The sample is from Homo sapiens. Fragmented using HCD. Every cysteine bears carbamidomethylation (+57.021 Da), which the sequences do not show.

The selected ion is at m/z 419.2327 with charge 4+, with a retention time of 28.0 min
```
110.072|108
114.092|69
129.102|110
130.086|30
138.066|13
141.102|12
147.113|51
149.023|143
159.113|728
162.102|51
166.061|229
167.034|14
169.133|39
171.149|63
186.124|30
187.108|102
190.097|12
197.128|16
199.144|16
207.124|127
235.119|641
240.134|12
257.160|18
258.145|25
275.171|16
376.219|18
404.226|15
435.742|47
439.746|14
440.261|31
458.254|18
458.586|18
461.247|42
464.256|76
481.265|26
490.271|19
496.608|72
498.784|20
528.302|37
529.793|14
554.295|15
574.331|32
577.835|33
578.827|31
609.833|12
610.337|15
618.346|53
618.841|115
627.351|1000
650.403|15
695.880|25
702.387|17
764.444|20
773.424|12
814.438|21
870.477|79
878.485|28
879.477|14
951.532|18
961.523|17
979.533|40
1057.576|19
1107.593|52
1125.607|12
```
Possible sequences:
  SVPHPVSRPLNNTQK, probability 99%
Modifications: none; Monoisotopic mass: 1672.9009 Da; Error: +0.5 ppm; Bond coverage: 9 of 14; Protein's organism: Homo sapiens; Order taken from the database: S1-V2, S7-R8, P9-N12
Ions assigned: 627.35 (y11 2+), 159.11 (a2), 235.12 (int PH), 207.12 (int PH-CO), 618.84 (y11-NH3 2+), 129.10 (y1-H2O), 110.07 (H immonium), 187.11 (b2), 464.26 (y12 3+), 496.61 (y13 3+), 618.35 (y11-H2O 2+), 147.11 (y1), 169.13 (int VP-CO), 578.83 (y10 2+), 440.26 (int PVSR), 130.09 (y1-NH3), 258.15 (y2-NH3), 695.88 (y12 2+), 814.44 (y7), 1057.58 (y9), 376.22 (y3), 257.16 (y2-H2O), 197.13 (int VP), 275.17 (y2)
Probably mixed in: VVGKPAQLGTQR (3+, m/z 418.58): 199.14 (b2), 404.23 (y3), 461.25 (y4), 574.33 (y5), 702.39 (y6), 773.42 (y7), 870.48 (y8)